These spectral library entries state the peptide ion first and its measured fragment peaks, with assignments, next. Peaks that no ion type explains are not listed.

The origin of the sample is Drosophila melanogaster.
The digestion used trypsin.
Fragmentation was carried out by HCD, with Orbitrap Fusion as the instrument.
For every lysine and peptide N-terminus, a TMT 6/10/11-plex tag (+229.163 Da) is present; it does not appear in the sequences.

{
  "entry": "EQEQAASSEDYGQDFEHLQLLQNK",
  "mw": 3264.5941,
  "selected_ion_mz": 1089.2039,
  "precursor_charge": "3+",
  "ions": {"136.076": [14, "immonium Y"], "223.155": [13, "internal-HL-CO"], "230.170": [100, "cleaved tag"], "251.150": [16, "internal-HL"], "267.108": [10, "internal-EH"], "331.217": [14, "a1"], "359.212": [30, "b1"], "376.275": [39, "y1"], "414.176": [10, "internal-FEH"], "487.270": [26, "b2"], "490.318": [53, "y2"], "588.318": [13, "a3"], "601.349": [17, "y3-NH3"], "611.875": [11, "y8++"], "616.313": [45, "b3"], "618.376": [61, "y3"], "716.376": [15, "a4"], "731.460": [68, "y4"], "744.371": [61, "b4"], "787.413": [10, "a5"], "815.409": [62, "b5"], "844.544": [52, "y5"], "886.445": [70, "b6"], "955.576": [26, "y6-NH3"], "972.603": [57, "y6"], "973.477": [30, "b7"], "1042.499": [9, "b8-H2O"], "1060.510": [11, "b8"], "1085.686": [41, "y7"], "1090.961": [12, "b17++"], "1189.551": [18, "b9"], "1222.745": [13, "y8"], "1304.578": [56, "b10"], "1467.643": [11, "b11"], "1468.644": [11, "b11 iso1"]}
}
Posterior probability: 99%